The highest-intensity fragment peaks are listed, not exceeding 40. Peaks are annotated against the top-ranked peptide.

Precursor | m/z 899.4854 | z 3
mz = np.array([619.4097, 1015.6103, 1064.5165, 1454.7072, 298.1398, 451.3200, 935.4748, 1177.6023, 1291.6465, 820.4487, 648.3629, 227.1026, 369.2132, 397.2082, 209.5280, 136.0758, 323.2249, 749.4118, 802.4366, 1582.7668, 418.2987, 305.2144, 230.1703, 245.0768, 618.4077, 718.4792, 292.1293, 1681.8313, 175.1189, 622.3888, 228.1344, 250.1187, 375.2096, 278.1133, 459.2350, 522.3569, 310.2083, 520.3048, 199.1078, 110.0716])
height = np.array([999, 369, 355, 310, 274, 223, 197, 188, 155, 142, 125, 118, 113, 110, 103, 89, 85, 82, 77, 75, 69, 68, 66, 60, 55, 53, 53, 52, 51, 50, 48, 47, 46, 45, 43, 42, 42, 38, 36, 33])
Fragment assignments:
  451.3200 y1 +K[+304.2071]
  522.3569 y2 +A
  619.4097 y3 +P
  310.2083 y3++
  718.4792 y4 +V
  1015.6103 y7 +PEA
  520.3048 b2 +[+304.2071]-SQ
  648.3629 b3 +Q
  749.4118 b4 +T
  820.4487 b5 +A
  935.4748 b6 +D
  1064.5165 b7 +E
  1177.6023 b8 +L
  1291.6465 b9 +N
  1454.7072 b10 +Y
  1582.7668 b11 +Q
  1681.8313 b12 +V
  802.4366 b5-H2O
  199.1078 PE-CO internal
  227.1026 PE internal
  228.1344 LN internal
  245.0768 DE internal
  250.1187 NY-CO internal
  278.1133 NY internal
  292.1293 YQ internal
  298.1398 PEA internal
  397.2082 VPEA internal
  136.0758 Imm-Y
  305.2144 cleaved tag
Likeliest peptide: [+304.2071]-SQQTADELNYQVPEAVPAK[+304.2071] (confident, 99%)
Modifications: a TMTpro tag on the N-terminus and a TMTpro tag on K19 | Formula: C106[13C]14H192N26[15N]4O39 | Share of listed intensity explained: 86% | Bond coverage: 15 of 18 | Protein: Phospholipase (PLD1, A0A9F5J715) | Protein positions: 682-700 | Neutral mass: 2695.434 Da

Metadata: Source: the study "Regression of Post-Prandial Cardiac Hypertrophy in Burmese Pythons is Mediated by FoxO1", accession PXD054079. The origin of the sample is Python bivittatus. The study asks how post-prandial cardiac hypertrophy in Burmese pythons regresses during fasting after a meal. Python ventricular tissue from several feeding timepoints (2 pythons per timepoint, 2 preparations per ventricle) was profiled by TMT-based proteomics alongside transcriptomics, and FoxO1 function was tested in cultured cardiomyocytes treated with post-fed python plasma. Experimental condition: material: heart ventricle tissue; mixed: pooled feeding timepoints (TMT multiplex). Protease used: trypsin. Recorded on Q Exactive HF-X. The peak lists were processed by MaxQuant, which moves fragments of known charge to their 1+ m/z.